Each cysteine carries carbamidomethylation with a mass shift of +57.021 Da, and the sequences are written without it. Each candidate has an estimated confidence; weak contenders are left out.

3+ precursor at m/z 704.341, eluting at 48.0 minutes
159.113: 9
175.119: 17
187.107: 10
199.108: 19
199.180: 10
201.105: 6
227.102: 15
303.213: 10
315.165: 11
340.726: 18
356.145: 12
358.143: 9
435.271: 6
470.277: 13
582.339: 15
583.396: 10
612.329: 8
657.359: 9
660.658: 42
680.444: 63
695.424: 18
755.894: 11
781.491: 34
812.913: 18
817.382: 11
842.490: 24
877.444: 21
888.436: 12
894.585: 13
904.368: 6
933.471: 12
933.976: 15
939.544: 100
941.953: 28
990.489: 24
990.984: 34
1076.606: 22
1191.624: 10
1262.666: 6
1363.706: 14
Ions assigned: 939.544 (y7), 660.658 (y16^3), 990.984 (y16^2+i), 941.953 (y15^2), 842.490 (y6), 990.489 (y16^2), 1076.606 (y8), 877.444 (y14^2), 199.108 (int(PE-28)), 695.424 (y5), 812.913 (y13^2), 175.119 (y1), 582.339 (y4), 227.102 (int(PE)), 1363.706 (y11), 470.277 (y7^2), 356.145 (int(PEE)), 755.894 (y12^2), 1191.624 (y9), 358.143 (b3), 1262.666 (y10), 201.105 (a2), 435.271 (y3)
Candidates:
- MPEENFTADHPFLFFIR 0.99
Chemical formula: C100H139N23O26S | Monoisotopic mass: 2109.9982 Da | Matched intensity: 65% | Protein match: Leukocyte elastase inhibitor (SERPINB1, P30740) | Position in protein: 347-363 | Taxon: Homo sapiens

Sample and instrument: Material from Homo sapiens was analysed. The sample: run type: fraction series; strain: Hep3B; material: cells; health: hepatocellular carcinoma; method: Q Exactive, data-dependent LC-MS/MS; fraction: fraction 16. The fragmentation method was HCD.